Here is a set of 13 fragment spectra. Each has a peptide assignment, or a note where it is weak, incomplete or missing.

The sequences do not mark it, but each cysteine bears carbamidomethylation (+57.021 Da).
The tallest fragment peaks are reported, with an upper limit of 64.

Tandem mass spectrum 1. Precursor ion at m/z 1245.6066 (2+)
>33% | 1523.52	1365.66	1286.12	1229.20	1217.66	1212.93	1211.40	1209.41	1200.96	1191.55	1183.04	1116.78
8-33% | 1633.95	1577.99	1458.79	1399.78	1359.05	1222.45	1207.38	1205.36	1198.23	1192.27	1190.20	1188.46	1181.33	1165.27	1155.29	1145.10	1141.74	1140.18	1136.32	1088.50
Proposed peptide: no peptide assigned

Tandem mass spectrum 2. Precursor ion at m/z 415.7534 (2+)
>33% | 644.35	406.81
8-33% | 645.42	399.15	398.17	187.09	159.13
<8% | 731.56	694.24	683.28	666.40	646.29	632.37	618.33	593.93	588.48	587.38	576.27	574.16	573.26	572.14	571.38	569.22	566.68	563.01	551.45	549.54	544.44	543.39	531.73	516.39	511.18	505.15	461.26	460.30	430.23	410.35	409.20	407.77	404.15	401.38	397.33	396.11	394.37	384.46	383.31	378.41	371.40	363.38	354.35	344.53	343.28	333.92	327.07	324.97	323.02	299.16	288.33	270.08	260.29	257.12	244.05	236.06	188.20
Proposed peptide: SVTLSVPK
Probability correct: 0.75
Alternatives: another sequence or form (0.25)
Matched peaks: 159.13 a2 | 187.09 b2 | 244.05 y2 | 288.33 b3 | 343.28 y3 | 383.31 b4-H2O | 401.38 b4 | 406.81 precursor-H2O 2+ | 430.23 y4 | 460.30 a5 | 543.39 y5 | 544.44 y5 13C | 569.22 b6-H2O | 644.35 y6 | 645.42 y6 13C

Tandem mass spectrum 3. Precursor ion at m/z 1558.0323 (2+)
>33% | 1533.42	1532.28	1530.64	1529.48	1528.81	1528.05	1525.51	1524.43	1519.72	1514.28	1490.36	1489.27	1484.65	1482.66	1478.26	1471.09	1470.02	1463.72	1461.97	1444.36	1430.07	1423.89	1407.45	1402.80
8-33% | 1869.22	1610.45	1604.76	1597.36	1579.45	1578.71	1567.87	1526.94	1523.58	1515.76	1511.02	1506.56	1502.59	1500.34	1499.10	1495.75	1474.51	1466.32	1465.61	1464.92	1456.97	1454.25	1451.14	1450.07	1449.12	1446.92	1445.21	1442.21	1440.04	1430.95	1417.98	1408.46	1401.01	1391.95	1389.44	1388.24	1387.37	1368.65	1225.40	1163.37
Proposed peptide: none found

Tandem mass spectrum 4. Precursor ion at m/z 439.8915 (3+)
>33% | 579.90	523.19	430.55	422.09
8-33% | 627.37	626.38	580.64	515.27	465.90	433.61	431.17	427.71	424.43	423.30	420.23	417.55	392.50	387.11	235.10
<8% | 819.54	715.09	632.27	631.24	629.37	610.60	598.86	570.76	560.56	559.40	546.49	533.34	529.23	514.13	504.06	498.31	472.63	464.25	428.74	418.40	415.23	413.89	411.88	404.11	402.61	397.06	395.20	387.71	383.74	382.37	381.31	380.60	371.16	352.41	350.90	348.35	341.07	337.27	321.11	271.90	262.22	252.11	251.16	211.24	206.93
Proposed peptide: no confident match

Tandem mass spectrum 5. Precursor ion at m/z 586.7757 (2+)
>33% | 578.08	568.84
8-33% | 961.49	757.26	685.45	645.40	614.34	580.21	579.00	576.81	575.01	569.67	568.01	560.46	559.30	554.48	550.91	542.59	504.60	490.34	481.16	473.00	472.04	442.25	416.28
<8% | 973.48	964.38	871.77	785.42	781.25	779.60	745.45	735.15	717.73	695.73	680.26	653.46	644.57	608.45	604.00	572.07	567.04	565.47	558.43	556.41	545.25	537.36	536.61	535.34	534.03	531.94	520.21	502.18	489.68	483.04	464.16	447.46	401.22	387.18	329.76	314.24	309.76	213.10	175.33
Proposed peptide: unassigned

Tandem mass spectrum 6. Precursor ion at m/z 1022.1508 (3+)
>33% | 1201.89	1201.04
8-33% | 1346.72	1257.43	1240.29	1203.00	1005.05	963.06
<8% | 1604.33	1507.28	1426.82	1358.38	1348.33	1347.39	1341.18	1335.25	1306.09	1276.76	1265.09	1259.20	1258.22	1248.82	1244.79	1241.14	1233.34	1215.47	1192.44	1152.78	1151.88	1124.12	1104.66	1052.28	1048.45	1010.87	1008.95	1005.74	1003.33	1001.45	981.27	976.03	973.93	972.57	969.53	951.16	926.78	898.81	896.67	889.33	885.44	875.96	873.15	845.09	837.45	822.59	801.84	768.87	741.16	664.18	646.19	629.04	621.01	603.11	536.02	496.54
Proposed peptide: LTGTYQPPTDADDSFSKPLSGVNQDGEPK
Probability correct: 0.90
Alternatives: n/a
Matched peaks: 1152.78 y22 2+ | 1201.04 y23 2+ | 1240.29 y12 | 1241.14 y12 13C | 1265.09 y24 2+ | 1346.72 y25 2+ or b26 2+

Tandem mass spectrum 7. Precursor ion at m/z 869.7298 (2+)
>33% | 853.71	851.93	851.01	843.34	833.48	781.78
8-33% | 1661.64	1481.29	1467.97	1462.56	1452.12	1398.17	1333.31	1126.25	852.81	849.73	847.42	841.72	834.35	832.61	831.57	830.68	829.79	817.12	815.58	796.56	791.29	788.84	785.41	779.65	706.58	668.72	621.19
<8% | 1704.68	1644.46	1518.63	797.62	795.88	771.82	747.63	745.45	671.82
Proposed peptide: no confident match

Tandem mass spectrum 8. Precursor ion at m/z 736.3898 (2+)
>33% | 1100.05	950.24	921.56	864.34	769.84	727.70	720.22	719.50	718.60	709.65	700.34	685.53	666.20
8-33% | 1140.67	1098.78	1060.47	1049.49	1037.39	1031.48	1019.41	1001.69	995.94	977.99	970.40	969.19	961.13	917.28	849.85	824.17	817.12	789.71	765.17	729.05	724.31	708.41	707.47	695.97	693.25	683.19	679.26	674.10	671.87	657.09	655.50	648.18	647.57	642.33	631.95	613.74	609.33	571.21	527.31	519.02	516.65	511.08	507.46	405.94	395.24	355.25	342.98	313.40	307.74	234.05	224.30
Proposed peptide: no peptide assigned

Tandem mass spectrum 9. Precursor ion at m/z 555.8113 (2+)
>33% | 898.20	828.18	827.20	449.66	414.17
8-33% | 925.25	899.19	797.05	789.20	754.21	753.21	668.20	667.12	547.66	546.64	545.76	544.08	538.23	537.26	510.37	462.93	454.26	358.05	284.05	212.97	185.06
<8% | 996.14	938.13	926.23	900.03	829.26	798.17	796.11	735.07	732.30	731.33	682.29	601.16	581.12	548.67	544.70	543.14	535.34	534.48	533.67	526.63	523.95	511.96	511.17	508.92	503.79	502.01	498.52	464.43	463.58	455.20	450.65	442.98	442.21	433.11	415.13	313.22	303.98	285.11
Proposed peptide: no peptide assigned

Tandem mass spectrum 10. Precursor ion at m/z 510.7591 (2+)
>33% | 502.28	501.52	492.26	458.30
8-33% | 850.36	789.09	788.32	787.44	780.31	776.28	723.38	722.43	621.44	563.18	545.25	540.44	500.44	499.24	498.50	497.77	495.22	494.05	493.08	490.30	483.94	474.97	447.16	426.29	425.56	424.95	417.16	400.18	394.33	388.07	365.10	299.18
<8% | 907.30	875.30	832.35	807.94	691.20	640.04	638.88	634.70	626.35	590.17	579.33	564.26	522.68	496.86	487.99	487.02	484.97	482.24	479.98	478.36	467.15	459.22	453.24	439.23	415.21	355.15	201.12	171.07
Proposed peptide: GIQTYPDAR
Probability correct: 0.80
Alternatives: another sequence or form (0.20)
Matched peaks: 171.07 b2 | 299.18 b3 | 400.18 b4 | 458.30 y4 | 459.22 y4 13C | 501.52 precursor-H2O 2+ | 545.25 b5-H2O | 563.18 b5 | 564.26 b5 13C | 621.44 y5 | 722.43 y6 | 723.38 y6 13C | 832.35 y7-H2O | 850.36 y7

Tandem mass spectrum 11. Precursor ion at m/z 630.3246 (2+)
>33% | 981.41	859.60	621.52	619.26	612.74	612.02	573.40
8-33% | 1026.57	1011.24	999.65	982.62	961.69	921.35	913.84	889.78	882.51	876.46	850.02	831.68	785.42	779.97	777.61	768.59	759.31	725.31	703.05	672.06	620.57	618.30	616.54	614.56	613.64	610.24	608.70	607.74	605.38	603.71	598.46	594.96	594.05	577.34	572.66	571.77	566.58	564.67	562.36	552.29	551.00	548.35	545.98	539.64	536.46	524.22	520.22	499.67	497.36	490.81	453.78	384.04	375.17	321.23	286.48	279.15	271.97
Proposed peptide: unidentified

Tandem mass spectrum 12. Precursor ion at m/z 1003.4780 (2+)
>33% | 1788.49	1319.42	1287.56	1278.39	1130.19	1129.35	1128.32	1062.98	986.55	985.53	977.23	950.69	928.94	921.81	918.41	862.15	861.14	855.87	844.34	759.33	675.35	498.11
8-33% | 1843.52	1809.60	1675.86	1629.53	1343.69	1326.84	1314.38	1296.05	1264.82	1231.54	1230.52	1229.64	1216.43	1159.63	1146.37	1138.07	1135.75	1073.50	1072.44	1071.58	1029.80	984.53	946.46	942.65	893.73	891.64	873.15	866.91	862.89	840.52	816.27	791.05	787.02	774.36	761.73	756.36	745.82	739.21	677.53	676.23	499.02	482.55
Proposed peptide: unassigned

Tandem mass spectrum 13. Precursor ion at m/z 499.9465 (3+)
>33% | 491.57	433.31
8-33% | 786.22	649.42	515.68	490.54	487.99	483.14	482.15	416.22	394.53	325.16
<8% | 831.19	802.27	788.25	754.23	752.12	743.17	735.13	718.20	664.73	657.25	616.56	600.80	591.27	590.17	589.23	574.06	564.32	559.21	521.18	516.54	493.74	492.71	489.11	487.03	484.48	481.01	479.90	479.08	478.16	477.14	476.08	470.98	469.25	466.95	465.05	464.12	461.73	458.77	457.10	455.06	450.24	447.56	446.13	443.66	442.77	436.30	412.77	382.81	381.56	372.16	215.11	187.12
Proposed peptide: unknown

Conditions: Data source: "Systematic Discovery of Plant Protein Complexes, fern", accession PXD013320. In terms of species, the sample is from Ceratopteris richardii. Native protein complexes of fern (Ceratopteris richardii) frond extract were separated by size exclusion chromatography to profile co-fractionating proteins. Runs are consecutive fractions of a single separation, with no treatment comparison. The protease used was trypsin. Acquired on Orbitrap Fusion. Expect fragment mass errors of up to 0.5 m/z.